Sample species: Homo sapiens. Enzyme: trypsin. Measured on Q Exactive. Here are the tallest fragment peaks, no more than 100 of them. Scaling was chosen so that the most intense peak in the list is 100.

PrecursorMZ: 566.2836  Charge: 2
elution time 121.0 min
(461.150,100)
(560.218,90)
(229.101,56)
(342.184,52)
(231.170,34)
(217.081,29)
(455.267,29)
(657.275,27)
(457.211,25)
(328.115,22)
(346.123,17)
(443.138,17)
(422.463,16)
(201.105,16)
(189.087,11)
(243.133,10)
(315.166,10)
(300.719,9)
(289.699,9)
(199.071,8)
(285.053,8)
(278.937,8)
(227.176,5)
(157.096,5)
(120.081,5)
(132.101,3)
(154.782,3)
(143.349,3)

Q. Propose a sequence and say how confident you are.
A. DTEDVPMILV, 99%

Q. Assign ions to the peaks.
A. 461.150 is b4, 560.218 is b5, 229.101 is internal PM, 342.184 is internal PMI, 231.170 is y2, 217.081 is b2, 455.267 is internal PMIL, 657.275 is b6, 328.115 is b3-H2O, 346.123 is b3, 443.138 is b4-H2O, 201.105 is internal PM-CO, 189.087 is a2, 199.071 is b2-H2O, 227.176 is internal IL

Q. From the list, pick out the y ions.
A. y2.

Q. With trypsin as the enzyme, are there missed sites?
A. It has none.